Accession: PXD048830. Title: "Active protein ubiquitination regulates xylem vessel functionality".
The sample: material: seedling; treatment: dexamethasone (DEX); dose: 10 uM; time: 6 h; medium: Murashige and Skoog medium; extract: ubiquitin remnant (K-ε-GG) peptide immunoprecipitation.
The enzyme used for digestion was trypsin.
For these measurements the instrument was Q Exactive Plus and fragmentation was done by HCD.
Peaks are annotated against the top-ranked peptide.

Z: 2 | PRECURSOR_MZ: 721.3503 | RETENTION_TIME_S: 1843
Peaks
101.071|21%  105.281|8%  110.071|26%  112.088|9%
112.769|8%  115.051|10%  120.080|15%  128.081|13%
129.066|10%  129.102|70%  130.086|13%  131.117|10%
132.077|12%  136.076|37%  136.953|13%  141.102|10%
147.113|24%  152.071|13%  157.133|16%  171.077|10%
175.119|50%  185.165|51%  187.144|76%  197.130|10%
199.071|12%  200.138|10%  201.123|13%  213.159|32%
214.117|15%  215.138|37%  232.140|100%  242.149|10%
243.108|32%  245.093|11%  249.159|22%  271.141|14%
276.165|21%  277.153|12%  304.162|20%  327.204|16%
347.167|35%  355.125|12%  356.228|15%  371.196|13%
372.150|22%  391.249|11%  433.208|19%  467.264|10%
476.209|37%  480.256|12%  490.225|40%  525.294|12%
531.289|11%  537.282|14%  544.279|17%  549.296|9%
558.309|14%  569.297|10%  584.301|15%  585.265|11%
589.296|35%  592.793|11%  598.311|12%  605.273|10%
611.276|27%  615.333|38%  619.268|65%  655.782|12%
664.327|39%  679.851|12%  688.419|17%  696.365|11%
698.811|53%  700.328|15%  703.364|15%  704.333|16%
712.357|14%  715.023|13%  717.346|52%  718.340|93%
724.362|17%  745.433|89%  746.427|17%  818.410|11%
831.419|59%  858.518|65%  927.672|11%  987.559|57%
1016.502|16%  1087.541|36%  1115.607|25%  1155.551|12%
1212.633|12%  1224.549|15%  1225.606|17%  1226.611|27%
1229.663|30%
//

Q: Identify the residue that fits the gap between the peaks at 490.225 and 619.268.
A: The separation is 129.043, consistent with glutamate (E) at residue mass 129.043.

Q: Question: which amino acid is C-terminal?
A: R, arginine.

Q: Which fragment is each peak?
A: 718.34 = y6 | 619.27 = y5 | 831.42 = y7 | 175.12 = y1 | 490.23 = y4 | 611.28 = b4 | 101.07 = imm. Q | 304.16 = y2 | 433.21 = y3 | 724.36 = b5 | 700.33 = y6-18 | 537.28 = y8^2 | 696.37 = a5 | 592.79 = y9-18^2 | 112.09 = imm. R-17

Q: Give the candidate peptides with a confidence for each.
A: [Gln->pyro-Glu]-QQEK[GG]IVEGEER
Assignment confidence: high